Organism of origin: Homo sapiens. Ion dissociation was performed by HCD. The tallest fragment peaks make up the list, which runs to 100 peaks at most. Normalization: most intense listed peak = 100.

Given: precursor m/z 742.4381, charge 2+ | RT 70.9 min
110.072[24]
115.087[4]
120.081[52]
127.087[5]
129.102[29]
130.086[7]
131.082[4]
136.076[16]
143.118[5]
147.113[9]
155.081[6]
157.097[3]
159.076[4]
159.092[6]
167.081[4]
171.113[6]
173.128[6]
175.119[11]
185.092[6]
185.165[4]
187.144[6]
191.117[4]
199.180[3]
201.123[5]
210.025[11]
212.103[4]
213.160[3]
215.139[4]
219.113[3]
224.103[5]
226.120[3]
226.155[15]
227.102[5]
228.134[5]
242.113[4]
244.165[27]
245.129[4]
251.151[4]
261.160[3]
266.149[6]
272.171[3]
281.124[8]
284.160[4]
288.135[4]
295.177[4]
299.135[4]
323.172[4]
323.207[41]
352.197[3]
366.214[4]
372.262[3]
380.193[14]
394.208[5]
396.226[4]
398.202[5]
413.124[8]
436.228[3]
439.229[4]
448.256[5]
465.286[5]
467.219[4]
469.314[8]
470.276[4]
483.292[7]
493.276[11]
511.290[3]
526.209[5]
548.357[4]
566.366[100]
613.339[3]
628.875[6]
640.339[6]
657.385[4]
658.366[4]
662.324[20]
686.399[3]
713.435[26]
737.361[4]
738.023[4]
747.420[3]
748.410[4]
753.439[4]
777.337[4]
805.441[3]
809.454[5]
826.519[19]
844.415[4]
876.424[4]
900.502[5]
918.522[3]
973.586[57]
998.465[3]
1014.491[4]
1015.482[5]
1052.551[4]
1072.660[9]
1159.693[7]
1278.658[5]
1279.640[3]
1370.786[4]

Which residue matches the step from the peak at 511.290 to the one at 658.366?
Gap: 147.076 | Match: phenylalanine (F) | Residue mass: 147.068

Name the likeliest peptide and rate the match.
LGGPSVFLFPPKPK
Probability correct: 0.99
Lower-ranked matches: n/a

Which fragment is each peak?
[(566.366, "y5"), (973.586, "y8"), (120.081, "imm(F)"), (323.207, "int. PPK"), (129.102, "y1-H2O"), (244.165, "y2"), (713.435, "y6"), (826.519, "y7"), (226.155, "y2-H2O"), (493.276, "b6-H2O"), (1072.660, "y9"), (147.113, "y1"), (469.314, "y4"), (483.292, "a6"), (1159.693, "y10"), (130.086, "y1-NH3"), (640.339, "b7-H2O"), (171.113, "b2"), (155.081, "int. GP"), (628.875, "y11(2+)"), (266.149, "int. PSV-H2O"), (185.092, "int. PS"), (394.208, "b5-H2O"), (228.134, "b3"), (143.118, "a2"), (127.087, "int. GP-CO"), (224.103, "int. GPS-H2O"), (900.502, "b9-H2O"), (212.103, "int. GGP"), (242.113, "int. GPS"), (1370.786, "y13"), (167.081, "int. PS-H2O"), (284.160, "int. PSV"), (657.385, "y12(2+)"), (245.129, "int. FP"), (753.439, "b8-H2O"), (299.135, "int. GGPS"), (470.276, "int. FPPK"), (658.366, "b7"), (157.097, "int. PS-CO"), (261.160, "int. FL"), (511.290, "b6"), (372.262, "y3"), (918.522, "b9")]

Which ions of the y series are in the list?
y1, y2, y3, y4, y5, y6, y7, y8, y9, y10, y11, y12 and y13.

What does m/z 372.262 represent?
The peak at m/z 372.262 is assigned to y3, which represents the last 3 residues (KPK), charge 1+.

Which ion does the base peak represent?
m/z 566.366 is assigned as y5, that is, the last 5 residues (PPKPK), charge 1+.